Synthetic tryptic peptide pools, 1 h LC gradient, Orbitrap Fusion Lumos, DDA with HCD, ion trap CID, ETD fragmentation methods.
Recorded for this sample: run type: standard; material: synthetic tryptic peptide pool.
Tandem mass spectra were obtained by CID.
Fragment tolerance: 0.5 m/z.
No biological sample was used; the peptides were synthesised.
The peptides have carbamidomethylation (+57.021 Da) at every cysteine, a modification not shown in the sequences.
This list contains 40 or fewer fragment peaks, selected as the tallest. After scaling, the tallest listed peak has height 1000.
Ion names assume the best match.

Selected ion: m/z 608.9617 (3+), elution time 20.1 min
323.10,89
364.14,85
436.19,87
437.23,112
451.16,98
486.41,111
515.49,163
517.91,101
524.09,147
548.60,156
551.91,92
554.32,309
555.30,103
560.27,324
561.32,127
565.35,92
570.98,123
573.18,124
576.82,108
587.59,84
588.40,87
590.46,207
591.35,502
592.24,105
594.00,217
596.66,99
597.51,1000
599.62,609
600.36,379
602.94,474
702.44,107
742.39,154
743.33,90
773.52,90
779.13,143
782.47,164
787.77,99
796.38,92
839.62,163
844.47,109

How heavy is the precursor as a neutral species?
The neutral mass is 1823.863 Da, from (m/z − 1.00728) × 3.

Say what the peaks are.
796.38 [y6], 787.77 [y13++], 844.47 [y14++], 364.14 [b3], 451.16 [b8++], 515.49 [b9++], 702.44 [b12++], 782.47 [b13++], 839.62 [b14++], 560.27 [b14+++], 602.94 [parent-H2O+++]

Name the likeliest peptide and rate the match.
HLIIHTGEKPYNCNE
Match confidence: almost certain, 99%

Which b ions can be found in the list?
b3, b8, b9, b12, b13 and b14.

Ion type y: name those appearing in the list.
y6, y13 and y14.

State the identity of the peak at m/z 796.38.
The identity of the m/z 796.38 peak is y6: the last 6 residues (PYNCNE), charge 1+.